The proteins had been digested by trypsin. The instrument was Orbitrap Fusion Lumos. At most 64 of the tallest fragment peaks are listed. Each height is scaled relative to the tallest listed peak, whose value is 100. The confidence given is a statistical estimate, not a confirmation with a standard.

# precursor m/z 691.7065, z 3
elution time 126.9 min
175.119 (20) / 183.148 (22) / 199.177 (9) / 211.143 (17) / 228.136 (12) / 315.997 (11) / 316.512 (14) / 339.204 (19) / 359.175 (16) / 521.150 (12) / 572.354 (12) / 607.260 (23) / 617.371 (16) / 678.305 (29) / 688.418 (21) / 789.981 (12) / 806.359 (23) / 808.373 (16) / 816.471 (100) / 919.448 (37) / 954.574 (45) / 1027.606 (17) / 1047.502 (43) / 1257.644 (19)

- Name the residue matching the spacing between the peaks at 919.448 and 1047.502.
  Taking the difference yields 128.054, in agreement with glutamine (Q), residue mass 128.059.

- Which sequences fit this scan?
  * RFLLSAQPLQLQAWMDR (confidence 0.99)

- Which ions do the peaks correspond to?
  175.119 = y1, 607.260 = y4, 678.305 = y5, 806.359 = y6, 919.448 = y7, 1047.502 = y8, 1257.644 = y10, 617.371 = b5, 688.418 = b6, 816.471 = b7, 183.148 = internal PL-CO, 211.143 = internal PL, 339.204 = internal QPL

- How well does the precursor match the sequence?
  The calculated m/z is 691.7069, so the error is -0.6 ppm.

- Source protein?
  Arrestin-C (ARR3, P36575), residues 186 to 202.

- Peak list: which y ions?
  y1, y4, y5, y6, y7, y8 and y10.

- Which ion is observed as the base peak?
  It is b7 at m/z 816.471: the first 7 residues (RFLLSAQ), charge 1+.